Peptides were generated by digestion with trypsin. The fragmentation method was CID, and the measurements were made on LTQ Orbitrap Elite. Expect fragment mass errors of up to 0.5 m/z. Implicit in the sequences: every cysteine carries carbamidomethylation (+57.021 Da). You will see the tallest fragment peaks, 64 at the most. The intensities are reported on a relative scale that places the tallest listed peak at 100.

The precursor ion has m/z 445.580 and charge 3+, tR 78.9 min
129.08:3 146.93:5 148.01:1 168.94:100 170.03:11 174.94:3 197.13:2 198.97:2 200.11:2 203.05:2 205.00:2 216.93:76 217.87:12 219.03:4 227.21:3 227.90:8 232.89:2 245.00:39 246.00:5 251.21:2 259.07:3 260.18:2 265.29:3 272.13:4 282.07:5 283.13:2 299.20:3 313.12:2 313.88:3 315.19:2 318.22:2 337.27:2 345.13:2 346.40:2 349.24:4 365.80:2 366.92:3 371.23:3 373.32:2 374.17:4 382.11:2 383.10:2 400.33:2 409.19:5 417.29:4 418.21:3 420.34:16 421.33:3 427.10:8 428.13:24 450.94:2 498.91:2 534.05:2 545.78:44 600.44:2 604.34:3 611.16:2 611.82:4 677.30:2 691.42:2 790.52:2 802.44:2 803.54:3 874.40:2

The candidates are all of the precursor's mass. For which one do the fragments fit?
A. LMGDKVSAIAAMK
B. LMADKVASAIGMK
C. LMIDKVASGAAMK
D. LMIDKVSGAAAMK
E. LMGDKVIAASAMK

LMGDKVSAIAAMK, listed as A. Count of matched b and y ions: 14 for A, 7 for B, 9 for C, 9 for D and 11 for E.

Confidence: almost certain, 99%
Marked peaks: y1-H2O = 129.08 | a2 = 216.93 | b2-H2O = 227.21 | b2 = 245.00 | y7++ = 346.40 | y3 = 349.24 | b4 = 417.29 | y4 = 420.34 | y4 isotope = 421.33 | y11++ = 545.78 | y6 = 604.34 | y7 = 691.42 | y8 = 790.52